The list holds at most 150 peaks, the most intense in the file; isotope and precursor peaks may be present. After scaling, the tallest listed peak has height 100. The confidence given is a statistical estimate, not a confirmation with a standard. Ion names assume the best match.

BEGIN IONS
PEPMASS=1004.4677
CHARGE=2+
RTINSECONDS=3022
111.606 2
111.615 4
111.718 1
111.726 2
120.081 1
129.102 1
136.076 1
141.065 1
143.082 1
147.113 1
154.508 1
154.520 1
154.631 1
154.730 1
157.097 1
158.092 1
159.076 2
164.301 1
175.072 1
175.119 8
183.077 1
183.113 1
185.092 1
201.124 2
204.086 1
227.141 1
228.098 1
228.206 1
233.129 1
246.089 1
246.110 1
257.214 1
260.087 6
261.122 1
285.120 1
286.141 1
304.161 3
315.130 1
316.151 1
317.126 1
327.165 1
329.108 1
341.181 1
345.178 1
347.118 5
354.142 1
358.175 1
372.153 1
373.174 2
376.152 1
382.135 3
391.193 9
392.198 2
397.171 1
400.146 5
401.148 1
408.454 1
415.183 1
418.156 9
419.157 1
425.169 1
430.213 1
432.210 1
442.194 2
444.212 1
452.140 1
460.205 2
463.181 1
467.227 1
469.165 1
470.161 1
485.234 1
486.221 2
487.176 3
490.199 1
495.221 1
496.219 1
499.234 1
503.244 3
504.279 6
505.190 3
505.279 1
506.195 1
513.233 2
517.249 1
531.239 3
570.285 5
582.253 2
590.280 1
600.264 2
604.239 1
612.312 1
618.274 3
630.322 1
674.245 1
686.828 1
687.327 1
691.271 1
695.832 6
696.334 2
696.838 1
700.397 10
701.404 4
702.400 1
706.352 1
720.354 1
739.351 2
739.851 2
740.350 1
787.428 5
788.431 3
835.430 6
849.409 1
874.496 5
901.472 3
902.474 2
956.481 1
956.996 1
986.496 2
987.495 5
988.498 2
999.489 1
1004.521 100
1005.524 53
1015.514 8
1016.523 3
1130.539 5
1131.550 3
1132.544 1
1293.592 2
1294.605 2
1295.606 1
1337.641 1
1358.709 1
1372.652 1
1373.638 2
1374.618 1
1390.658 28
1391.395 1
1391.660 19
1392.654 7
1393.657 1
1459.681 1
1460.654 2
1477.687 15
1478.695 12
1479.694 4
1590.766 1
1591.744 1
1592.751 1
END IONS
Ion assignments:
1390.66,y12
1391.66,y12 isotope
1477.69,y13
1478.70,y13 isotope
700.40,y6
391.19,y3
418.16,b5
175.12,y1
1015.51,y9
1392.65,y12 2nd isotope
260.09,SGD internal
504.28,y4
695.83,y12^2
400.15,b5-H2O
347.12,SSGD internal
1130.54,y10
787.43,y7
701.40,y6 isotope
1479.69,y13 2nd isotope
531.24,b6
304.16,y2
1016.52,y9 isotope
901.47,y8
503.24,a6
618.27,b7
1131.55,y10 isotope
788.43,y7 isotope
739.85,y13^2 isotope
696.33,y12^2 isotope
159.08,b2
739.35,y13^2
513.23,b6-H2O
600.26,b7-H2O
201.12,IS internal
392.20,y3 isotope
902.47,y8 isotope
1373.64,y12-NH3
373.17,SGDI internal
1460.65,y13-NH3
590.28,a7
691.27,PYDNNS internal
1393.66,y12 3rd isotope
136.08,imm Y
505.28,y4 isotope
419.16,b5 isotope
285.12,b4-H2O
1459.68,y13-H2O
233.13,PY-CO internal
740.35,y13^2 2nd isotope
228.10,b3-H2O
376.15,PYD internal
175.07,SS internal
141.07,b2-H2O
261.12,PY internal
316.15,DIS internal
1590.77,y14
157.10,SP-CO internal
686.83,y12-H2O^2
1132.54,y10 2nd isotope
696.84,y12^2 2nd isotope
604.24,PYDNN internal
185.09,SP internal
463.18,SPYD internal
401.15,b5-H2O isotope
1372.65,y12-H2O
183.11,IS-H2O internal
158.09,y1-NH3
286.14,GDI internal
246.11,b3
Hits:
#1 ASSGDISPYDNNSPVLSER: confident, 99%
Calculated monoisotopic mass: 2006.9181 Da; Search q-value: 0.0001; Precursor neutral mass: 2006.921 Da

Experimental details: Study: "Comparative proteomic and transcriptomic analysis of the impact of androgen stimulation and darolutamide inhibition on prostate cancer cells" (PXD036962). Taxonomy: Homo sapiens. The sample: strain: VCaP; material: prostate cancer cell line. Protease for the digest: trypsin. Instrument: Q Exactive Plus, HCD.